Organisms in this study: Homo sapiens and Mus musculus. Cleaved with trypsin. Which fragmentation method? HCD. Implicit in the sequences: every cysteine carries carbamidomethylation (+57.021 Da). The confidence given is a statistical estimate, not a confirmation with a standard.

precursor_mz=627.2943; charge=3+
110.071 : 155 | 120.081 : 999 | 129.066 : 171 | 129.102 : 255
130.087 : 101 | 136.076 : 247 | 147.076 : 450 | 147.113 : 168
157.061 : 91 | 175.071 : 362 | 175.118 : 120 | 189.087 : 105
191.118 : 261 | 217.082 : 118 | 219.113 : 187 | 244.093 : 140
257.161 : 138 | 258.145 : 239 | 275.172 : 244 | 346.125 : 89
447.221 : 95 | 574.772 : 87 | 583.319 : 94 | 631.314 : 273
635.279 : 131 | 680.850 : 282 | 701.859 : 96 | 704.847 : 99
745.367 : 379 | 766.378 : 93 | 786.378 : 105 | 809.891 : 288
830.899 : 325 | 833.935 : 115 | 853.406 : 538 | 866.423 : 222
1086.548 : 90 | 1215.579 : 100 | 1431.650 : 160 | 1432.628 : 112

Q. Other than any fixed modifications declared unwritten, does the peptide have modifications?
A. No modification to report.

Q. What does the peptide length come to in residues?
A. 17 amino acid residues.

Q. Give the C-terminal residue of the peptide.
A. Lysine, written K.

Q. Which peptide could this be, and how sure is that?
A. SSSEEVLERDLGMGDQK
Reliability: high, 99%
Also possible: none close

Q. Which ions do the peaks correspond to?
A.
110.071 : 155 ? | 120.081 : 999 ? | 129.066 : 171 ? | 129.102 : 255 y1-H2O
130.087 : 101 y1-NH3 | 136.076 : 247 ? | 147.076 : 450 a2 | 147.113 : 168 y1
157.061 : 91 b2-H2O | 175.071 : 362 b2 | 175.118 : 120 ? | 189.087 : 105 internal SE-CO
191.118 : 261 ? | 217.082 : 118 internal SE | 219.113 : 187 ? | 244.093 : 140 b3-H2O
257.161 : 138 y2-H2O | 258.145 : 239 y2-NH3 | 275.172 : 244 y2 | 346.125 : 89 internal SEE
447.221 : 95 y4 | 574.772 : 87 y10²⁺ | 583.319 : 94 ? | 631.314 : 273 y11²⁺
635.279 : 131 y6 | 680.850 : 282 y12²⁺ | 701.859 : 96 ? | 704.847 : 99 ?
745.367 : 379 y13²⁺ | 766.378 : 93 ? | 786.378 : 105 ? | 809.891 : 288 y14²⁺
830.899 : 325 ? | 833.935 : 115 ? | 853.406 : 538 y15²⁺ | 866.423 : 222 ?
1086.548 : 90 ? | 1215.579 : 100 ? | 1431.650 : 160 ? | 1432.628 : 112 ?

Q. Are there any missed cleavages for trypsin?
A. The sequence shows 1: after R9.

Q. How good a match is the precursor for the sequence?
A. Referenced to the computed m/z of 627.2949, the error is -1.0 ppm.